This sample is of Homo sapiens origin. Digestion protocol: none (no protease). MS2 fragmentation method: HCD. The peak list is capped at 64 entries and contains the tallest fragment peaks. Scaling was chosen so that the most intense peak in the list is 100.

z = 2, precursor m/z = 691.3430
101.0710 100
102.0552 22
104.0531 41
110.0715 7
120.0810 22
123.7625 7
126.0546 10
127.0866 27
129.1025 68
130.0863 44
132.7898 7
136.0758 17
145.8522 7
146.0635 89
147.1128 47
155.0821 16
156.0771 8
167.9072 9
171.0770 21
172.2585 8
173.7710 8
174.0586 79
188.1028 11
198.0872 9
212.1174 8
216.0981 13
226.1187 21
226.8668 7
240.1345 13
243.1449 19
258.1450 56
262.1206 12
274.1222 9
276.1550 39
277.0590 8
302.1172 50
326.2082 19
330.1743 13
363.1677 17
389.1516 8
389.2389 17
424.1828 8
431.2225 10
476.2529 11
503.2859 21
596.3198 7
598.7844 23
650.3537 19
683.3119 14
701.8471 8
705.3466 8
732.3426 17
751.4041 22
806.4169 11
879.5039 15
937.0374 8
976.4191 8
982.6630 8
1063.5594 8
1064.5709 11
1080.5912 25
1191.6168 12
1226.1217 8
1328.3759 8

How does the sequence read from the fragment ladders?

Neutral mass 1380.671 Da (precursor m/z 691.3430, 2+).

y ladder, starting at 19.018 for water plus a proton, read from the C-terminus:
y1 147.1128: +128.0950 = K
y2 276.1550: +129.0422 = E
y3 389.2389: +113.0839 = L/I
y4 503.2859: +114.0470 = N
y5 650.3537: +147.0678 = F
y6 751.4041: +101.0504 = T
y7 879.5039: +128.0998 = K
Gap from the last y ion to MH+: 502.17 = an unassigned stretch

The b ions, taken from the N-terminus, build up from a proton (1.007):
b1 174.0586: +173.0513 = M with the terminal +42.01
b2 302.1172: +128.0586 = Q
b3 389.1516: +87.0344 = S
b? 732.3426: +343.1910 = an unassigned stretch

Joining the ladders at b 389.1516 and y 879.5039: 114.03 = N

The peptide (ac)-MQSNKTFNLEK is the match, with a theoretical mass of 1380.671 Da. Note that the steps do not separate L from I.

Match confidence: 99%
Fragment ions:
imm(Q): 101.0710
imm(E): 102.0552
imm(M): 104.0531
imm(F): 120.0810
y_1-H2O: 129.1025
y_1-NH3: 130.0863
a_1: 146.0635
y_1: 147.1128
b_1: 174.0586
int QS-CO: 188.1028
int QS-H2O: 198.0872
int QS: 216.0981
int NK: 243.1449
y_2-H2O: 258.1450
int FN: 262.1206
a_2: 274.1222
y_2: 276.1550
b_2: 302.1172
int TFN: 363.1677
b_3: 389.1516
y_3: 389.2389
int TFNL: 476.2529
y_4: 503.2859
y_5: 650.3537
b_6: 732.3426
y_6: 751.4041
y_7: 879.5039
b_8-NH3: 976.4191
y_9-NH3: 1063.5594
y_9-NH3 isotope: 1064.5709
y_10-NH3: 1191.6168